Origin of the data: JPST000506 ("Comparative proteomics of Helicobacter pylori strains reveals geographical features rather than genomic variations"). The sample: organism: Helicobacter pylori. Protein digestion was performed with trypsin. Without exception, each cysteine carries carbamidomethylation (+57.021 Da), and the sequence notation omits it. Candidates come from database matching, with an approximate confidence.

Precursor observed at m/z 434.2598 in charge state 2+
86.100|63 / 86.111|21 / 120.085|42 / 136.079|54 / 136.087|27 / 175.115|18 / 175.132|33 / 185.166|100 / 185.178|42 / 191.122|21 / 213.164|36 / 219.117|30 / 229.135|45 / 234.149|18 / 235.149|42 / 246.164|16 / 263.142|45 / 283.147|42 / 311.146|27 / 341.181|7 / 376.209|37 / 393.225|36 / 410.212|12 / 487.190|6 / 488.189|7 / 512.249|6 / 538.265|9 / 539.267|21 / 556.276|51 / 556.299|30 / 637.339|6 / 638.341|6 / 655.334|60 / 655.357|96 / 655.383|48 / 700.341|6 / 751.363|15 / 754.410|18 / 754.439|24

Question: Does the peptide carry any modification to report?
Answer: Negative.

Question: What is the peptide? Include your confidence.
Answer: LVVYFAR
Certainty: 0.99
Also possible: none

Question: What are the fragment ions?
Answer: L/I immonium 86.10, F immonium 120.09, Y immonium 136.08, y1 175.12, a2 185.17, b2 213.16, y2-NH3 229.14, y2 246.16, y3-NH3 376.21, y3 393.23, internal VYF 410.21, y4-NH3 539.27, y4 556.30, y5-NH3 638.34, y5 655.36, y6 754.44

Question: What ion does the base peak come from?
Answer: The m/z 185.166 peak is a2, meaning the first 2 residues (LV), charge 1+, minus CO.

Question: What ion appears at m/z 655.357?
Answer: Peak m/z 655.357 -> y5: the last 5 residues (VYFAR), charge 1+.

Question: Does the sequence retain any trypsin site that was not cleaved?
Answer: Zero.